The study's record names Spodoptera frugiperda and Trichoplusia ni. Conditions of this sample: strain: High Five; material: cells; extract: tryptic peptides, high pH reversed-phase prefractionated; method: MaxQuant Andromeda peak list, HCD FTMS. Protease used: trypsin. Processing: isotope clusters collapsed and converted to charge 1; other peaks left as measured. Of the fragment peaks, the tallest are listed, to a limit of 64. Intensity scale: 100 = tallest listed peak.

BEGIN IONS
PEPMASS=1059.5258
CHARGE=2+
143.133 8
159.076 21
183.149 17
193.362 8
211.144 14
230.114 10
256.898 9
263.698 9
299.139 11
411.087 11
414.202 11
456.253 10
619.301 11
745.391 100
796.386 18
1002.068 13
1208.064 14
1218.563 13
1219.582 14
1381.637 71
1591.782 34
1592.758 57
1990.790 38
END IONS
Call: SAASPLPIYSQEEPQMELK
Chance of being right: 0.90
Formula: C93H148N22O32S; Calculated mass: 2117.0351 Da; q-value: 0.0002; Neutral mass: 2117.037 Da; Order taken from the database: S1-A2, S4-P5, P7-I8, S10-E13, P14-K19
Fragment ions:
  745.391 y6+
  1218.563 y10+
  1381.637 y11+
  1591.782 y13+
  796.386 y13++
  159.076 b2+
  230.114 b3+
  414.202 b5+
  299.139 b4-H2O+
  183.149 int. PL-CO
  211.144 int. PL